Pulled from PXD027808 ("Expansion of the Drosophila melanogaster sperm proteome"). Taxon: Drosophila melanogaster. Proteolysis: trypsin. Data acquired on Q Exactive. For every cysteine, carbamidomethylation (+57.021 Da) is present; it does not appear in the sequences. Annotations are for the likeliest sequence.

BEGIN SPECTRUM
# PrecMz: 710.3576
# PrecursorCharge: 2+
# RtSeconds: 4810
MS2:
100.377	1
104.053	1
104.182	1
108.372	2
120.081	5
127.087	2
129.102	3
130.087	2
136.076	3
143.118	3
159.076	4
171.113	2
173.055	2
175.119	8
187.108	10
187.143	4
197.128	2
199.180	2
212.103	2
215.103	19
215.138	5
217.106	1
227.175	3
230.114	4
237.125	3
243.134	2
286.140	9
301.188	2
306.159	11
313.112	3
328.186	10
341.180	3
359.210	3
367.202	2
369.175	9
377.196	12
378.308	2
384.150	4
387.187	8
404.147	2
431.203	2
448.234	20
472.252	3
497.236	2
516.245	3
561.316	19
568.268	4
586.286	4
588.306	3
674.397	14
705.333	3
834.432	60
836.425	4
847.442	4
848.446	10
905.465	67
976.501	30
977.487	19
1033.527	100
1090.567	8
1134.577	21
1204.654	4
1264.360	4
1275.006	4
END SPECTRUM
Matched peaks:
175.119,y1 +R
306.159,y2 +M
377.196,y3 +A
448.234,y4 +A
561.316,y5 +L
674.397,y6 +I
834.432,y7 +C
905.465,y8 +A
976.501,y9 +A
1033.527,y10 +G
1134.577,y11 +T
173.055,b2 +GD
286.140,b3 +L
387.187,b4 +T
586.286,b7 +GAA
431.203,y4-NH3
369.175,b4-H2O
497.236,b6-H2O
568.268,b7-H2O
159.076,internal-TG
187.143,internal-LT-CO
197.128,internal-LT-H2O
199.180,internal-IL-CO
212.103,internal-TGA-H2O
215.138,internal-LT
227.175,internal-IL
230.114,internal-TGA
104.053,M immonium
Proposed peptides:
* GDLTGAACILAAMR | almost certain, 99%
PTMs: only the fixed ones; Calculated mass: 1418.7010 Da; Matched intensity: 73%; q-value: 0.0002; From protein: Cytosol aminopeptidase (S-Lap3, Q961W5); Position in protein: 315-328; Protein's organism: Drosophila melanogaster; Measured neutral mass: 1418.701 Da; Residues the ladder does not order: G1-D2